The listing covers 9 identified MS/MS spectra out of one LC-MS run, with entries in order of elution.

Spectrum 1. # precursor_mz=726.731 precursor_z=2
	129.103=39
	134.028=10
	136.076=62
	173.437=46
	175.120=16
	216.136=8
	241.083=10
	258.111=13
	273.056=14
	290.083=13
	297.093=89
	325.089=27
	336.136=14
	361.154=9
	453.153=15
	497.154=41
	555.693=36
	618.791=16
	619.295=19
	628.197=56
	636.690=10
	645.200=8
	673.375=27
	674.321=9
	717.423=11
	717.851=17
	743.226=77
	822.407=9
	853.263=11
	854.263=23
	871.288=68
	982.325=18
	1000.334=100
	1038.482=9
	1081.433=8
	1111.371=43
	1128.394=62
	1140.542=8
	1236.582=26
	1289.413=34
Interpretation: YC[+58.0055]QEQDMC[+58.0055]C[+58.0055]R (probable)
Peaks accounted for: 175.120 is y(1) +R, 336.136 is y(2) +C[+58.0055], 497.154 is y(3) +C[+58.0055], 628.197 is y(4) +M, 743.226 is y(5) +D, 871.288 is y(6) +Q, 1000.334 is y(7) +E, 1128.394 is y(8) +Q, 1289.413 is y(9) +C[+58.0055], 645.200 is y(9)^2+, 325.089 is b(2) +YC[+58.0055], 453.153 is b(3) +Q, 853.263 is y(6)-18, 854.263 is y(6)-17, 982.325 is y(7)-18, 1111.371 is y(8)-17, 555.693 is y(8)-18^2+, 636.690 is y(9)-17^2+, 297.093 is a(2), 258.111 is internal-QE, 290.083 is internal-C[+58.0055]Q, 136.076 is immonium Y

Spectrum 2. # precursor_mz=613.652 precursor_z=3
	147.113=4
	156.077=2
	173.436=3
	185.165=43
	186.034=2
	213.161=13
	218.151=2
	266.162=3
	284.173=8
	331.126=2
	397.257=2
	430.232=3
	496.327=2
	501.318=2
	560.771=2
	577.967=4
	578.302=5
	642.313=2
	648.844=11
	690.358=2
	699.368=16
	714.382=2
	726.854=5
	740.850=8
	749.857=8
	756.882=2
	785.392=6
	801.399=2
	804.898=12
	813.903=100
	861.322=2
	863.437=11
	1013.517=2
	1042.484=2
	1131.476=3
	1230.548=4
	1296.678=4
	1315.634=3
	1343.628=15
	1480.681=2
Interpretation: LVGGDTPC[+58.0055]SGRLEVLHK (probable)
Peaks accounted for: 147.113 is y(1) +K, 284.173 is y(2) +H, 397.257 is y(3) +L, 496.327 is y(4) +V, 1296.678 is y(11), 648.844 is y(11)^2+, 699.368 is y(12)^2+ +T, 756.882 is y(13)^2+ +D, 785.392 is y(14)^2+ +G, 813.903 is y(15)^2+ +G, 863.437 is y(16)^2+ +V, 213.161 is b(2) +LV, 1343.628 is b(13), 266.162 is y(2)-18, 690.358 is y(12)-18^2+, 804.898 is y(15)-18^2+, 185.165 is a(2), 1315.634 is a(13), 331.126 is internal-GGDT

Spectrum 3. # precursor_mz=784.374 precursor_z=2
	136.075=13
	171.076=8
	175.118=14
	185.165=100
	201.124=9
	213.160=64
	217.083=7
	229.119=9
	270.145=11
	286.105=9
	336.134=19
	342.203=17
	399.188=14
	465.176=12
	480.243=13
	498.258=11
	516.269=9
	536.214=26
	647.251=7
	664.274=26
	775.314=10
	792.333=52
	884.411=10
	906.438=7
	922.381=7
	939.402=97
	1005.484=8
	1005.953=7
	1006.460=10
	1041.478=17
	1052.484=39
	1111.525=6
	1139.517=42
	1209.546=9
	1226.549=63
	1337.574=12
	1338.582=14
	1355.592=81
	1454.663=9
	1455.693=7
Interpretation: IVESSLFQQAEC[+58.0055]R (probable)
Peaks accounted for: 175.118 is y(1) +R, 336.134 is y(2) +C[+58.0055], 465.176 is y(3) +E, 536.214 is y(4) +A, 664.274 is y(5) +Q, 792.333 is y(6) +Q, 939.402 is y(7) +F, 1052.484 is y(8) +L, 1139.517 is y(9) +S, 1226.549 is y(10) +S, 1355.592 is y(11) +E, 1454.663 is y(12) +V, 213.160 is b(2) +IV, 342.203 is b(3) +E, 516.269 is b(5) +SS, 647.251 is y(5)-17, 922.381 is y(7)-17, 1337.574 is y(11)-18, 498.258 is b(5)-18, 185.165 is a(2), 201.124 is internal-SL, 217.083 is internal-ES, 229.119 is internal-VE, 1338.582 is y(11)-18 isotope

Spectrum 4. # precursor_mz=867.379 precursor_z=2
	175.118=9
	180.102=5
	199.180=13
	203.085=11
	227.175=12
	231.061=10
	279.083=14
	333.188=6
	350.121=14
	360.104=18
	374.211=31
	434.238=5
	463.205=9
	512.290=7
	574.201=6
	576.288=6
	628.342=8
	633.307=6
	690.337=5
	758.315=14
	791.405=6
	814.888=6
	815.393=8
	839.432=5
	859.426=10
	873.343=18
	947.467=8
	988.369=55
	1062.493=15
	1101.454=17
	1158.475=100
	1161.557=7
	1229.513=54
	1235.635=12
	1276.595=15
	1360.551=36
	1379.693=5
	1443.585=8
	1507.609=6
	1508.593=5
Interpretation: LLM[+15.9949]MAGIDDC[+58.0055]YTSAR (probable)
Peaks accounted for: 175.118 is y(1) +R, 333.188 is y(3) +SA, 434.238 is y(4) +T, 758.315 is y(6) +C[+58.0055]Y, 873.343 is y(7) +D, 988.369 is y(8) +D, 1101.454 is y(9) +I, 1158.475 is y(10) +G, 1229.513 is y(11) +A, 1360.551 is y(12) +M, 227.175 is b(2) +LL, 374.211 is b(3) +M[+15.9949], 576.288 is b(5) +MA, 633.307 is b(6) +G, 1443.585 is y(13)-64, 512.290 is b(5)-64, 199.180 is a(2), 203.085 is internal-MA, 231.061 is internal-DD, 279.083 is internal-M[+15.9949]M, 350.121 is internal-M[+15.9949]MA, 463.205 is internal-LM[+15.9949]MA

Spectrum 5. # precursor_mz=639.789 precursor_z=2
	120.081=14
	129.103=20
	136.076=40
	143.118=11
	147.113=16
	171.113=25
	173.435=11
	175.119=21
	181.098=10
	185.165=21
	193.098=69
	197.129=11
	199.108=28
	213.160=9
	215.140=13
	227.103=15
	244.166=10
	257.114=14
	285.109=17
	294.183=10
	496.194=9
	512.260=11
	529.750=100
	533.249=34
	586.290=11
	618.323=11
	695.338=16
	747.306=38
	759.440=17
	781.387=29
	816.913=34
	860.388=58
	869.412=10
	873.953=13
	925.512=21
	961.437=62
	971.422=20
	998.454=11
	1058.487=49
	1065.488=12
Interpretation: GYPTIC[+58.0055]YFEK (probable)
Peaks accounted for: 147.113 is y(1) +K, 586.290 is y(4) +YFE, 747.306 is y(5) +C[+58.0055], 860.388 is y(6) +I, 961.437 is y(7) +T, 1058.487 is y(8) +P, 529.750 is y(8)^2+, 129.103 is y(1)-18, 193.098 is a(2), 171.113 is internal-PT-28, 181.098 is internal-PT-18, 197.129 is internal-TI-18, 199.108 is internal-PT, 215.140 is internal-TI, 120.081 is immonium F, 136.076 is immonium Y

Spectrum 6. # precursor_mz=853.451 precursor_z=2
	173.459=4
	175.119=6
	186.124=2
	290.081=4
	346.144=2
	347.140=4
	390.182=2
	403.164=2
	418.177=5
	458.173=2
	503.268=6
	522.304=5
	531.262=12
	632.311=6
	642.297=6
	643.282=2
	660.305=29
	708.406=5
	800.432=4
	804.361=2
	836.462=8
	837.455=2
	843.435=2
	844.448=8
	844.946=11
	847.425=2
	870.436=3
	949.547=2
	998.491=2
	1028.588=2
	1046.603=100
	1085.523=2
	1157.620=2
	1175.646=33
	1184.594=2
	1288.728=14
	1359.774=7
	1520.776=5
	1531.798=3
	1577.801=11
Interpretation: KGC[+58.0055]ALEPIQSVSFLR (probable)
Peaks accounted for: 175.119 is y(1) +R, 522.304 is y(4) +SFL, 708.406 is y(6) +SV, 836.462 is y(7) +Q, 949.547 is y(8) +I, 1046.603 is y(9) +P, 1175.646 is y(10) +E, 1288.728 is y(11) +L, 1359.774 is y(12) +A, 1520.776 is y(13) +C[+58.0055], 1577.801 is y(14) +G, 186.124 is b(2) +KG, 347.140 is b(3) +C[+58.0055], 418.177 is b(4) +A, 531.262 is b(5) +L, 660.305 is b(6) +E, 870.436 is b(8) +PI, 998.491 is b(9) +Q, 1085.523 is b(10) +S, 1184.594 is b(11) +V, 1531.798 is b(14) +SFL, 1028.588 is y(9)-18, 1157.620 is y(10)-18, 642.297 is b(6)-18, 643.282 is b(6)-17, 390.182 is a(4), 503.268 is a(5), 632.311 is a(6), 844.448 is parent-18^2+, 844.946 is parent-17^2+, 290.081 is internal-GC[+58.0055]A, 346.144 is internal-C[+58.0055]AL, 403.164 is internal-GC[+58.0055]AL, 837.455 is y(7) isotope

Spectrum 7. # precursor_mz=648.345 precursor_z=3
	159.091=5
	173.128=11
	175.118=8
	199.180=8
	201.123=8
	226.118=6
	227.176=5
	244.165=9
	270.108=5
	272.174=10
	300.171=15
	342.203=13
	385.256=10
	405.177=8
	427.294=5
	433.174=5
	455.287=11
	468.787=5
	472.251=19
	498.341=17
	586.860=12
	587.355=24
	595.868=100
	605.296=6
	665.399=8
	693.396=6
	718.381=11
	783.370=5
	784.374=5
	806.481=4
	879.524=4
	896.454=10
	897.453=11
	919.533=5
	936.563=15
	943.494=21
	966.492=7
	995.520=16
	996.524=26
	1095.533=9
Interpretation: IIDLIPDGYPQISC[+58.0055]LPK (probable)
Peaks accounted for: 244.165 is y(2) +PK, 605.296 is y(5) +SC[+58.0055]L, 718.381 is y(6) +I, 943.494 is y(8) +PQ, 472.251 is y(8)^2+, 227.176 is b(2) +II, 342.203 is b(3) +D, 455.287 is b(4) +L, 199.180 is a(2), 427.294 is a(4), 270.108 is internal-PDG, 433.174 is internal-PDGY

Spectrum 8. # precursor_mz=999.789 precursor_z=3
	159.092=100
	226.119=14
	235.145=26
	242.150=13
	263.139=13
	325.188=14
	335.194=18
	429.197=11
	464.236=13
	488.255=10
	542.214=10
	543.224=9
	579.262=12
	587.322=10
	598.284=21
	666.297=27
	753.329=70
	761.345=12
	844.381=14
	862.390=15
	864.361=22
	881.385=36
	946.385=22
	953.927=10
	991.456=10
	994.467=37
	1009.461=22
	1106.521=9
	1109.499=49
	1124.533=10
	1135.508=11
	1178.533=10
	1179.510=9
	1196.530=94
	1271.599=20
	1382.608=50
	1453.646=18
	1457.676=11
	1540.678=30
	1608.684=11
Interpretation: VYPGAVASDYTFWSAWSDLQSSDESTK (secure)
Peaks accounted for: 335.194 is y(3) +STK, 464.236 is y(4) +E, 579.262 is y(5) +D, 666.297 is y(6) +S, 753.329 is y(7) +S, 881.385 is y(8) +Q, 994.467 is y(9) +L, 1109.499 is y(10) +D, 1196.530 is y(11) +S, 1382.608 is y(12) +W, 1453.646 is y(13) +A, 1540.678 is y(14) +S, 263.139 is b(2) +VY, 488.255 is b(5) +PGA, 587.322 is b(6) +V, 1124.533 is b(11), 1271.599 is b(12) +F, 1457.676 is b(13) +W, 159.092 is y(3)-18^2+, 864.361 is y(8)-17, 1179.510 is y(11)-17, 1106.521 is b(11)-18, 235.145 is a(2), 226.119 is internal-PGA, 242.150 is internal-LQ, 325.188 is internal-PGAV

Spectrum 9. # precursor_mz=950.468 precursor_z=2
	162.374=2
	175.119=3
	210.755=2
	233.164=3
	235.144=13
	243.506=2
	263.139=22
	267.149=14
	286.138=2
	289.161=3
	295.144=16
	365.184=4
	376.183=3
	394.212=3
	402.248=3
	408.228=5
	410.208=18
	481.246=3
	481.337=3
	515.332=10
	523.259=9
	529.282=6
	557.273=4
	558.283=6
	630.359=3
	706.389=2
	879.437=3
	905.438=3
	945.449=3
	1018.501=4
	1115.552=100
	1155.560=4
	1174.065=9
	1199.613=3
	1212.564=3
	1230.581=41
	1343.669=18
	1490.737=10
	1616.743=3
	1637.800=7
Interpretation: YVFFLDPC[+58.0055]NLDLINR (probable)
Peaks accounted for: 175.119 is y(1) +R, 289.161 is y(2) +N, 402.248 is y(3) +I, 515.332 is y(4) +L, 630.359 is y(5) +D, 1018.501 is y(8) +C[+58.0055]NL, 1115.552 is y(9) +P, 558.283 is y(9)^2+, 1230.581 is y(10) +D, 1343.669 is y(11) +L, 1490.737 is y(12) +F, 1637.800 is y(13) +F, 263.139 is b(2) +YV, 410.208 is b(3) +F, 557.273 is b(4) +F, 1212.564 is y(10)-18, 235.144 is a(2), 529.282 is a(4), 267.149 is internal-FF-28, 295.144 is internal-FF, 376.183 is internal-FLD, 394.212 is internal-VFF, 408.228 is internal-FFL, 523.259 is internal-FFLD

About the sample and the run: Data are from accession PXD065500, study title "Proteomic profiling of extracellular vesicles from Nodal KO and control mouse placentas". Origin (species): Mus musculus. EVs from digested placenta isolated by size exclusion chromatography; proteins stacked in SDS-PAGE gel band, reduced, alkylated, trypsin digested; nanoLC EASY-Spray C18, 3 h gradient, Orbitrap Fusion, HCD. The sample: material: placental extracellular vesicles; time: embryonic day 10.5; extract: size exclusion chromatography EVs, gel band. The protease here was trypsin. MS instrument: Orbitrap Fusion.